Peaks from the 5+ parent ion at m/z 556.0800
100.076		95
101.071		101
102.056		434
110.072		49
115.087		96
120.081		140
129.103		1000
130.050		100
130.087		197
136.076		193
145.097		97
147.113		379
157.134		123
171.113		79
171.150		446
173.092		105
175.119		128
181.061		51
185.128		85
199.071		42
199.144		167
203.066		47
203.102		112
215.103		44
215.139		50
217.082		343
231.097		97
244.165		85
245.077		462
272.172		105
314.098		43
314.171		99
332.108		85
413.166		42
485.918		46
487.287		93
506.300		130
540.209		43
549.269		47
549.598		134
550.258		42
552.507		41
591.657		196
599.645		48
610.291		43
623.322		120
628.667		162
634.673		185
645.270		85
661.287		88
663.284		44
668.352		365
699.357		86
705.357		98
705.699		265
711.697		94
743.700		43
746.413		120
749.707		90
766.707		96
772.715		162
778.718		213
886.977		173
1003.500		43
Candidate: VVDESDETENQEEKAKENLNLSKK
Probability: 90%
Molecular formula: C114H190N32O48
Mass error: +8.1 ppm
Matched intensity: 47%
Source protein: WD repeat and HMG-box DNA-binding protein 1 (WDHD1, O75717)
Protein positions: 1086-1109
Neutral mass: 2775.364 Da
Residues whose order the peaks leave open: N10-K23
Matched peaks: imm Q = 101.071, imm E = 102.056, y1-H2O = 129.103, y1-NH3 = 130.087, y1 = 147.113, a2 = 171.150, b2 = 199.144, internal-DES-H2O = 314.098, b3 = 314.171, internal-DES = 332.108, y15^3 = 591.657, y16^3 = 634.673, b6 = 645.270, y17^3 = 668.352, y19^3 = 749.707, y20^3 = 778.718, y15^2 = 886.977

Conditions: Sampled organism(s): Homo sapiens. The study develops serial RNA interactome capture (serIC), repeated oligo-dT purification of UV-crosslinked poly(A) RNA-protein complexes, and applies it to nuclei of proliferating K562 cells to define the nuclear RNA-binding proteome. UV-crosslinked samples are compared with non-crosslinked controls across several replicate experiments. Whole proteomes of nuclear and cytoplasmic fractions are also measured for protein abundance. The protease used was trypsin. Which fragmentation method? HCD.